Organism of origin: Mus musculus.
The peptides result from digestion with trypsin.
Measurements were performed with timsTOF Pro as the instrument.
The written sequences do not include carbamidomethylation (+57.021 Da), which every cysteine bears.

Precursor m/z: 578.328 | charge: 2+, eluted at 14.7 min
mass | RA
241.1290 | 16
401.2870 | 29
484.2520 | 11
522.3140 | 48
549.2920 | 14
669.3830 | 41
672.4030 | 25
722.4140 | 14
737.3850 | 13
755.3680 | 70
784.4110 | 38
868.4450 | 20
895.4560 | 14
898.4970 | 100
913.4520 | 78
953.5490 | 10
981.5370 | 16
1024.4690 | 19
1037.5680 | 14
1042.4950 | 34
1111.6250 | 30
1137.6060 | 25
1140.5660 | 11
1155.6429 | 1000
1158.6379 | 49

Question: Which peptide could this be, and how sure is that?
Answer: TRPEVGDLLR - 99%

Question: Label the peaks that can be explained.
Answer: 241.1290 b2-NH3 | 401.2870 y3 | 484.2520 b4 | 672.4030 y6 | 755.3680 b7 | 868.4450 b8 | 898.4970 y8 | 981.5370 b9 | 1037.5680 y9-NH3 | 1155.6429 precursor

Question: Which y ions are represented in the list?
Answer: y3, y6 and y8.

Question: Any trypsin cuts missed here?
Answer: Count: 0.

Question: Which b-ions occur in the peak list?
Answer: b4, b7, b8 and b9.